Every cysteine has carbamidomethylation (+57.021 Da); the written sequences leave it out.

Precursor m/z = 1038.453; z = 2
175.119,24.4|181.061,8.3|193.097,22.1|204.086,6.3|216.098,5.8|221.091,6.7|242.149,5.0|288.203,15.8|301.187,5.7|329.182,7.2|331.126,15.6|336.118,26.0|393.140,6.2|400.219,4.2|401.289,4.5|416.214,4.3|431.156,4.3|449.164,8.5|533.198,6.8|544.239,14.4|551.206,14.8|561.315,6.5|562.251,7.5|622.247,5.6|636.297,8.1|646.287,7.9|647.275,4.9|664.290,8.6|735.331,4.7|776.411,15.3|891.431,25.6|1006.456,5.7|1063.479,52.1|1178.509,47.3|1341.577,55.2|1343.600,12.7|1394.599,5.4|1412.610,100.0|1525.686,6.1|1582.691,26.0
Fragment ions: y1+ 175.119; y2+ 288.203; y3+ 401.289; y4+ 561.315; y6+ 776.411; y7+ 891.431; y8+ 1006.456; y9+ 1063.479; y10+ 1178.509; y11+ 1341.577; y12+ 1412.610; y13+ 1525.686; y14+ 1582.691; b2+ 221.091; b3+ 336.118; b6+ 551.206; b7+ 664.290; b8+ 735.331; y12-H2O+ 1394.599; b6-H2O+ 533.198; b7-H2O+ 646.287; a2+ 193.097; a7+ 636.297; internal NT 216.098; internal AGI 242.149; internal SAGI 329.182; internal DNT 331.126
Assignment: GYDSAGIAYDGDDNTCIIR
Certainty: confident, 99%
Other candidates: none in contention
Chemical formula: C86H130N24O34S
Theoretical neutral mass: 2074.8902 Da
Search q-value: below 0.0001
Observed mass: 2074.891 Da

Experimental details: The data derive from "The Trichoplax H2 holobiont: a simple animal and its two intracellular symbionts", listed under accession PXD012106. The sample was taken from Trichoplax sp. H2. Sample details: material: whole animals. Digestion enzyme: trypsin. The fragmentation method was HCD, and the measurements were made on Q Exactive.